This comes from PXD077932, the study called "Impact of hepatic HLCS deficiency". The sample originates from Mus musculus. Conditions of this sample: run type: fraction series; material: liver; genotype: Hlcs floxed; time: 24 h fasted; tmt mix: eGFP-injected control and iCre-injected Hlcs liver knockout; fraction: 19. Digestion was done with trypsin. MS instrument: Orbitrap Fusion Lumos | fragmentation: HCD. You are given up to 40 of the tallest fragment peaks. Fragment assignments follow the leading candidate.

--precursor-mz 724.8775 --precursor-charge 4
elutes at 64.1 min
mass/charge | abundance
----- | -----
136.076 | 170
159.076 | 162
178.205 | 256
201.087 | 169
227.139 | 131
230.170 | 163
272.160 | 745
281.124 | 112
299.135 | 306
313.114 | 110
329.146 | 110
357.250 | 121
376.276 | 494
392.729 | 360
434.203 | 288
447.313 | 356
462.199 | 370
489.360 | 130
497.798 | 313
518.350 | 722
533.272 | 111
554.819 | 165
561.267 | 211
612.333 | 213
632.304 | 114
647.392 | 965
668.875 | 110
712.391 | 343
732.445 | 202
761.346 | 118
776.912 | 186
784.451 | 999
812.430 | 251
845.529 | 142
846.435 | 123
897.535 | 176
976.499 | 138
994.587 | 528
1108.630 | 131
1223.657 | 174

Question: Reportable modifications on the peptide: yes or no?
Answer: Yes: a TMT 6/10/11-plex tag on K25.

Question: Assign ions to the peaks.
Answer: 136.076 [Y immonium], 159.076 [b2], 201.087 [AE internal], 230.170 [tag ion], 272.160 [b3], 281.124 [PSN-18 internal], 299.135 [PSN internal], 329.146 [AEQ internal], 376.276 [y1], 392.729 [y5^2+], 447.313 [y2], 462.199 [PSNY internal], 497.798 [y7^2+], 518.350 [y3], 554.819 [y8^2+], 561.267 [PSNYV internal], 612.333 [y9^2+], 632.304 [PSNYVA internal], 647.392 [y4], 668.875 [y10^2+], 712.391 [y11^2+], 776.912 [y12^2+], 784.451 [y5], 812.430 [y13^2+], 846.435 [b8], 897.535 [y6], 976.499 [y16^2+], 994.587 [y7], 1108.630 [y8], 1223.657 [y9]

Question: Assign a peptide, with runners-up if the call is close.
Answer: TGLIPSNYVAEQAESIDNPLHEAAK[TMT6plex]
Est. probability: 99%

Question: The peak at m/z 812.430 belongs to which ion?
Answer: m/z 812.430 corresponds to y13^2+, i.e. the last 13 residues (AESIDNPLHEAAK), charge 2+.

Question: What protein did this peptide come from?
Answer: Osteoclast-stimulating factor 1 (Ostf1, Q62422), residues 58 to 82.

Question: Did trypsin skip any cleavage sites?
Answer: Zero missed sites.

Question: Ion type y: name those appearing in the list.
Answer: y1, y2, y3, y4, y5, y6, y7, y8, y9, y10, y11, y12, y13 and y16.